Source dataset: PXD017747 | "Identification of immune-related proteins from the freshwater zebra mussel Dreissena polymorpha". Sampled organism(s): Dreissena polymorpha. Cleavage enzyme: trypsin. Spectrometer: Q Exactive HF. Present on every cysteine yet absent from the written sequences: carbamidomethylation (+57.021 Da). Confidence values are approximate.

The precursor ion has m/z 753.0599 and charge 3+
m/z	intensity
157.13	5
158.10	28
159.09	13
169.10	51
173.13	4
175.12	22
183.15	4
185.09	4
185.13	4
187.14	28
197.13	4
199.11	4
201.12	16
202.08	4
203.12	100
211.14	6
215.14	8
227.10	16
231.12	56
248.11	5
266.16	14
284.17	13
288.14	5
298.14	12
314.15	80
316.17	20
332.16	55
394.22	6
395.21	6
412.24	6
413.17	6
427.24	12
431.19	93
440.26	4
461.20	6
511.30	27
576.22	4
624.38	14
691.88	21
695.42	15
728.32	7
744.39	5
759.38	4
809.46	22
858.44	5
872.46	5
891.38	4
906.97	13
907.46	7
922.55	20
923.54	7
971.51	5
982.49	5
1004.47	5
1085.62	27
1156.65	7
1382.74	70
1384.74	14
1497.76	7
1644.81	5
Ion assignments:
284.17	y2
412.24	y3
511.30	y4
624.38	y5
695.42	y6
809.46	y7
922.55	y8
1085.62	y9
1156.65	y10
1382.74	y12
691.88	y12(2+)
1497.76	y13
858.44	y15(2+)
906.97	y16(2+)
231.12	b2
332.16	b3
266.16	y2-H2O
394.22	y3-H2O
395.21	y3-NH3
314.15	b3-H2O
427.24	b4-H2O
203.12	a2
157.13	internal-AI-CO
169.10	internal-PA
173.13	internal-VT-CO
183.15	internal-LP-CO
185.13	internal-AI
187.14	internal-TL-CO
197.13	internal-TL-H2O
199.11	internal-PE-CO
201.12	internal-VT
211.14	internal-LP
215.14	internal-TL
227.10	internal-PE
298.14	internal-PEA
316.17	internal-PAF
431.19	internal-PAFD
461.20	internal-PEAY
What it could be:
* MVTLPAFDPEAYLNAIVQHK | 99%
PTMs: none
Chemical formula: C104H161N25O29S
Monoisotopic mass: 2256.1613 Da
Precursor error: -1.5 ppm
Bonds covered: 15 of 19
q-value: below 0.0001
Protein: Luciferin 4-monooxygenase (DPMN_095851, A0A9D4L8N8)
Taxon: Dreissena polymorpha
Order not fixed by the main ion series: M1-V2, A6-F7, P9-E10, H19-K20